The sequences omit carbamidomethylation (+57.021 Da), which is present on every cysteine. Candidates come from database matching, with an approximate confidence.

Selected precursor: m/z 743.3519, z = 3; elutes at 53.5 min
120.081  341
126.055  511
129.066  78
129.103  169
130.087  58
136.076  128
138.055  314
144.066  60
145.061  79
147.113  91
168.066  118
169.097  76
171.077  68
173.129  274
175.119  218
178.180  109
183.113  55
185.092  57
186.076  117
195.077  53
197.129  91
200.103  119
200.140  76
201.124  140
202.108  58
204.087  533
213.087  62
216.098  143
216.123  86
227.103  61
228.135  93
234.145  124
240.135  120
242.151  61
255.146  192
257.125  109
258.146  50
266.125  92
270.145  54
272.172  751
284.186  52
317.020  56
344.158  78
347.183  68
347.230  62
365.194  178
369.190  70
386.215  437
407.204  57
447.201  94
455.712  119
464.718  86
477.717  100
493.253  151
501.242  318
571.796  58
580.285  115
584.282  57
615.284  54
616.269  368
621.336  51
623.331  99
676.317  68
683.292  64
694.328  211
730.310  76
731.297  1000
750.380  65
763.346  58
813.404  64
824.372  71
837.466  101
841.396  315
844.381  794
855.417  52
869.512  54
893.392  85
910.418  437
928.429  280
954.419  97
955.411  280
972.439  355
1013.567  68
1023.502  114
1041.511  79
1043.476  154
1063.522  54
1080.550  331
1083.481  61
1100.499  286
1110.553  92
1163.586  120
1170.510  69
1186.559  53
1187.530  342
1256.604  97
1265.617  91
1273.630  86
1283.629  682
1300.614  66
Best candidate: NLHQSNFSLSGAQIDDN[Deamidated]NPR (prob. 0.95)
Formula: C92H142N30O35 | Monoisotopic mass: 2227.0254 Da | Matched intensity: 64% | Cleavages seen: 18 of 19 | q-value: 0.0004 | Neutral mass: 2227.034 Da | Order not fixed by the main ion series: N1-L2
Peak identities:
- 731.297: y6
- 844.381: y7
- 272.172: y2
- 910.418: b8-H2O
- 386.215: y3
- 616.269: y5
- 972.439: y8
- 1187.530: y11
- 120.081: immonium F
- 501.242: y4
- 841.396: b7
- 1100.499: y10
- 928.429: b8
- 955.411: y8-NH3
- 173.129: int SL-CO
- 175.119: y1
- 694.328: b6
- 255.146: y2-NH3
- 365.194: b3
- 1043.476: y9
- 493.253: b4
- 216.098: int QS
- 201.124: int SL
- 240.135: int LSG-H2O
- 200.103: int AQ
- 455.712: b8-H2O^2
- 580.285: b5
- 1023.502: b9-H2O
- 257.125: int GAQ
- 477.717: y8-H2O^2
- 1256.604: b12
- 228.135: b2
- 266.125: int HQ
- 464.718: b8^2
- 145.061: int SG
- 1041.511: b9
- 129.066: int GA
- 344.158: int SGAQ
- 200.140: a2
- 824.372: b7-NH3
- 369.190: y3-NH3
- 1170.510: y11-NH3
- 676.317: b6-H2O
- 347.183: b3-H2O
- 1300.614: y12
- 813.404: a7
- 1083.481: y10-NH3
- 242.151: int QI
- 584.282: b11-H2O^2
- 183.113: int SL-H2O
- 258.146: int LSG

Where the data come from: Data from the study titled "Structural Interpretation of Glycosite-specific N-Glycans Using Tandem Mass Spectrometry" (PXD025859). Conditions of this sample: organism: Mus musculus; material: brain; treatment: hexosaminidase. Cleaved with trypsin. Acquired on Orbitrap Fusion Lumos with HCD.